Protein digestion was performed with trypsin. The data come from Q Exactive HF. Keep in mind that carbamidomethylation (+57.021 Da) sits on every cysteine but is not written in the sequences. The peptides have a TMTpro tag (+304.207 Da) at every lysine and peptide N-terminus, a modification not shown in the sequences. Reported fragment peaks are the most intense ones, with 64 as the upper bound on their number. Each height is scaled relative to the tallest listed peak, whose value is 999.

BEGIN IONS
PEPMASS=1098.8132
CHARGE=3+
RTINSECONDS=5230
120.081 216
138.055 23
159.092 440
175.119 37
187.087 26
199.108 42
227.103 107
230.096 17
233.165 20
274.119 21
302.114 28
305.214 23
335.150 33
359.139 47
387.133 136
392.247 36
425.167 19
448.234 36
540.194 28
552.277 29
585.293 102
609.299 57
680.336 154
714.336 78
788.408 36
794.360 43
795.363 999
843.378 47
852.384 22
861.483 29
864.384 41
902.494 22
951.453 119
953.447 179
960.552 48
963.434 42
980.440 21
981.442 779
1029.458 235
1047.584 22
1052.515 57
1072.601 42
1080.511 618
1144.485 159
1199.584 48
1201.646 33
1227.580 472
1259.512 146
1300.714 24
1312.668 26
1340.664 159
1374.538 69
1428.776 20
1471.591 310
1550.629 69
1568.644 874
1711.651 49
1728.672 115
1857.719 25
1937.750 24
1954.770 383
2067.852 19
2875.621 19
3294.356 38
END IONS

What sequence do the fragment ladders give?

The precursor appears at m/z 1098.8132 with charge 3+; its neutral mass is 3293.418 Da.

Here is the y series, read from the C-terminus and starting from water plus a proton (19.018):
y1 175.119: +156.101 = R
y2 335.150: +160.031 = C(+57.02)
y3 448.234: +113.084 = L/I
y4 585.293: +137.059 = H
y5 714.336: +129.043 = E
y6 843.378: +129.042 = E
y7 1029.458: +186.080 = W
y8 1144.485: +115.027 = D
y9 1259.512: +115.027 = D
y10 1374.538: +115.026 = D
y11 1471.591: +97.053 = P
y12 1568.644: +97.053 = P
y13 1728.672: +160.028 = C(+57.02)
y14 1857.719: +129.047 = E
y15 1954.770: +97.051 = P
y16 2067.852: +113.082 = L/I
From the last y ion to the whole peptide (MH+): 1226.57 = an unresolved gap

The b ladder begins at 1.007 (a proton) and is read from the N-terminus:
b1 392.247: +391.240 = S with the terminal +304.21
b2 552.277: +160.030 = C(+57.02)
b3 609.299: +57.022 = G
b4 680.336: +71.037 = A
b5 795.363: +115.027 = D
b6 981.442: +186.079 = W
b7 1080.511: +99.069 = V
b8 1227.580: +147.069 = F
b9 1340.664: +113.084 = L/I

Match: SCGADWVFIPECPPDDDWEEHLCR, calculated mass 3293.418 Da. Caveat: nothing in these steps tells L from I.

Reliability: 99%
Annotated peaks:
imm. F 120.08
imm. W 159.09
y1+ 175.12
int(PE-CO) 199.11
int(PE) 227.10
int(DW-CO) 274.12
int(DW) 302.11
intact tag 305.21
y2+ 335.15
int(PEC) 387.13
b1+ 392.25
int(PPDD) 425.17
y3+ 448.23
int(PPDDD) 540.19
b2+ 552.28
y4+ 585.29
b3+ 609.30
b4+ 680.34
y5+ 714.34
b5+ 795.36
y6+ 843.38
a6+ 953.45
b6-H2O+ 963.43
b6+ 981.44
y7+ 1029.46
a7+ 1052.52
b7+ 1080.51
y8+ 1144.49
a8+ 1199.58
b8+ 1227.58
y9+ 1259.51
a9+ 1312.67
b9+ 1340.66
y10+ 1374.54
y11+ 1471.59
y12-H2O+ 1550.63
y12+ 1568.64
y13-NH3+ 1711.65
y13+ 1728.67
y14+ 1857.72
y15-NH3+ 1937.75
y15+ 1954.77
y16+ 2067.85